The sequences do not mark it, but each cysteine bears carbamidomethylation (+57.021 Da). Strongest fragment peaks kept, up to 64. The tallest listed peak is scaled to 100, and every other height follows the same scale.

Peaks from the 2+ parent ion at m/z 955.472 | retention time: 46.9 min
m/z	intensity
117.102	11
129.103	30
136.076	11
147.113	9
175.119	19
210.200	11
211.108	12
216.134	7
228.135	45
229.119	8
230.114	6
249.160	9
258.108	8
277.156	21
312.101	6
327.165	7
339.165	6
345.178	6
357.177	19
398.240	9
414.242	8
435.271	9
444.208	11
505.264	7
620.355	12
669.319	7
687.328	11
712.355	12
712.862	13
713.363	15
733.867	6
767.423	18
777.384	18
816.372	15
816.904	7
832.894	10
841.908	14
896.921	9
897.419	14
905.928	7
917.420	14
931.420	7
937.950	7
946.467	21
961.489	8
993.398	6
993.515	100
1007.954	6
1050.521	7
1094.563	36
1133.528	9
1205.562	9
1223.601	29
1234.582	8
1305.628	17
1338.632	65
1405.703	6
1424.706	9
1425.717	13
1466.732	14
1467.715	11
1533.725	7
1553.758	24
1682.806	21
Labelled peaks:
m/z 993.515: y8
m/z 1338.632: y11
m/z 228.135: b2
m/z 1094.563: y9
m/z 1223.601: y10
m/z 1553.758: y13
m/z 1682.806: y14
m/z 946.467: prec-H2O(2+)
m/z 357.177: b3
m/z 175.119: y1
m/z 777.384: y13(2+)
m/z 767.423: y6
m/z 816.372: b7
m/z 841.908: y14(2+)
m/z 1466.732: y12
m/z 917.420: b8
m/z 897.419: y15-NH3(2+)
m/z 211.108: b2-NH3
m/z 620.355: y5
m/z 687.328: b6
m/z 444.208: b4
m/z 832.894: y14-H2O(2+)
m/z 896.921: y15-H2O(2+)
m/z 435.271: y3
m/z 258.108: internal QE
m/z 669.319: b6-H2O
m/z 216.134: internal SK
m/z 327.165: internal ESK-H2O
m/z 905.928: y15(2+)
m/z 230.114: internal QE-CO
m/z 339.165: b3-H2O
m/z 733.867: y12(2+)
m/z 345.178: internal ESK
Best match: VQESKDETPEFGQFLR (prob. 0.99)
Modifications: none
Formula: C84H128N22O29
Calculated mass: 1908.9218 Da
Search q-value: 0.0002
Precursor neutral mass: 1908.929 Da
Residues the ladder does not order: P9-E10, G12-Q13, F14-L15

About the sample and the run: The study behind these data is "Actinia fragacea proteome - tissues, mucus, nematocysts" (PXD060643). Sampled organism(s): Actinia fragacea. Sample conditions: extract: SDT buffer protein extract, trypsin digest. Peptides were generated by digestion with trypsin. Data were collected with HCD fragmentation on Q Exactive HF.